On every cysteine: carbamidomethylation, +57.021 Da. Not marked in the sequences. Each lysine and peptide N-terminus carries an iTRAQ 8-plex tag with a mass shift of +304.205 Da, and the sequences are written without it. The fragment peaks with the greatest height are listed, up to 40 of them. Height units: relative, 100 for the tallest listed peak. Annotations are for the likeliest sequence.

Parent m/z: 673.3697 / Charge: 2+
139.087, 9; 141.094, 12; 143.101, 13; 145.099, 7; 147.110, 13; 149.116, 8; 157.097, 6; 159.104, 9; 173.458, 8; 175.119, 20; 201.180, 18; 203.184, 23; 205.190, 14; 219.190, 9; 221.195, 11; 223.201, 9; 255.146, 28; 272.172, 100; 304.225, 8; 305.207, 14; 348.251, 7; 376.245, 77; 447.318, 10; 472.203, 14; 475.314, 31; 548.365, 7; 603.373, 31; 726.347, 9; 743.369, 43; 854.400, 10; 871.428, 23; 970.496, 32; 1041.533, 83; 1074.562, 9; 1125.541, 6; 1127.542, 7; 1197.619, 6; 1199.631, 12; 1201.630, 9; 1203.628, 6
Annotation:
175.119: y1 +R
272.172: y2 +P
743.369: y7
871.428: y8 +Q
970.496: y9 +V
475.314: b2 +AV
603.373: b3 +Q
255.146: y2-NH3
726.347: y7-NH3
854.400: y8-NH3
348.251: a1
472.203: int(PTSGE)
Ranking:
  AVQPTSGEPR (prob. 0.99)
Modified residues: only the fixed ones | Calculated mass: 1344.7304 Da | Mass error: -4.1 ppm | Cleavages seen: 5 of 9 | Residues whose order the peaks leave open: P4-E8

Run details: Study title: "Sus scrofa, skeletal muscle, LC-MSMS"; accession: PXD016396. The sample was taken from Sus scrofa domesticus. Proteolysis: trypsin. Which instrument and fragmentation? Orbitrap Fusion and HCD.